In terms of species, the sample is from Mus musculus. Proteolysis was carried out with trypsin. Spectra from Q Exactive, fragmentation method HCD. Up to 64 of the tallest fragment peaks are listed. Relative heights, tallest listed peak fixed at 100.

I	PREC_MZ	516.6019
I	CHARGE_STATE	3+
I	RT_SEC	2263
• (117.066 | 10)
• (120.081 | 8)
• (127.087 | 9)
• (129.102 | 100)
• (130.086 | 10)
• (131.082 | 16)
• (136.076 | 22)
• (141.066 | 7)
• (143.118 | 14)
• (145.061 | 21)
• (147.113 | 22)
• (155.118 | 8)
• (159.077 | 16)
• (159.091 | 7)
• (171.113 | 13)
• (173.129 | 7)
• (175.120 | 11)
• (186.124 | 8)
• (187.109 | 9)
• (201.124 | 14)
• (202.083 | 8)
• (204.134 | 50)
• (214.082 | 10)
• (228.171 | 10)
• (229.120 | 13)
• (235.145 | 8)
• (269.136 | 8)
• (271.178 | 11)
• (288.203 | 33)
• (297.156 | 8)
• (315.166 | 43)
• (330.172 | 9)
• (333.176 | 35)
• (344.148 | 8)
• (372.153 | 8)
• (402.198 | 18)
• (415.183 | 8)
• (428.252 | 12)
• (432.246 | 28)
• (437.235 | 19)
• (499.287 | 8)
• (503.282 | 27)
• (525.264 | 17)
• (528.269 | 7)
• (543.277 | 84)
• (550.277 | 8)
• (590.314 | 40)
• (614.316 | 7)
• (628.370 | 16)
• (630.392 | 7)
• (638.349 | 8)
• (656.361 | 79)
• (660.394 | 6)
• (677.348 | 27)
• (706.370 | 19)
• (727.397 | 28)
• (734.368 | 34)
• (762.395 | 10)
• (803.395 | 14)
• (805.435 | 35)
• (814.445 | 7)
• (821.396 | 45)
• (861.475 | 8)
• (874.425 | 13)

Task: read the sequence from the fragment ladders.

The precursor's neutral mass is 1546.784 Da, given m/z 516.6019 and charge 3+.

y series (read from the C-terminus; start 19.018, water plus a proton):
y1 147.113: +128.095 = K
y2 204.134: +57.021 = G
y3 333.176: +129.042 = E
y4 432.246: +99.070 = V
y5 503.282: +71.036 = A
y6 590.314: +87.032 = S
y7 677.348: +87.034 = S
y8 734.368: +57.020 = G
y9 821.396: +87.028 = S
Difference between MH+ and the last y ion: 726.40 = a gap, left open

From a start of one proton (1.007), the b ions read from the N-terminal end:
b? 315.166: +314.159 = perhaps K + W (order unknown)
b? 428.252: +113.086 = L/I
b? 543.277: +115.025 = D
b? 656.361: +113.084 = L/I
b? 727.397: +71.036 = A

Partial sequence: (314.159 Da)LDLASGSSAVEGK. L stands for leucine or isoleucine, which have the same mass.

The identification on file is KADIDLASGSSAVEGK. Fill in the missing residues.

KAD weighs 314.159, for the gap of 314.159.
Whole peptide: calculated 1546.784 Da, measured 1546.784.

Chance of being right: 99%
Annotated peaks: y1 = 147.113 | y2 = 204.134 | y3 = 333.176 | y4 = 432.246 | y5 = 503.282 | y6 = 590.314 | y7 = 677.348 | y8 = 734.368 | y9 = 821.396 | b3 = 315.166 | b4 = 428.252 | b5 = 543.277 | b6 = 656.361 | b7 = 727.397 | y1-18 = 129.102 | y1-17 = 130.086 | y2-18 = 186.124 | y2-17 = 187.109 | y7-18^2+ = 330.172 | y9-18 = 803.395 | y9-18^2+ = 402.198 | y10-18 = 874.425 | b3-18 = 297.156 | b5-18 = 525.264 | b6-18 = 638.349 | a6 = 628.370 | internal SG-28 = 117.066 | internal AS-28 = 131.082 | internal AS-18 = 141.066 | internal AV-28 = 143.118 | internal SG = 145.061 | internal AS = 159.077 | internal AV = 171.113 | internal DI-28 = 201.124 | internal DI = 229.120 | internal DID = 344.148 | internal ADID = 415.183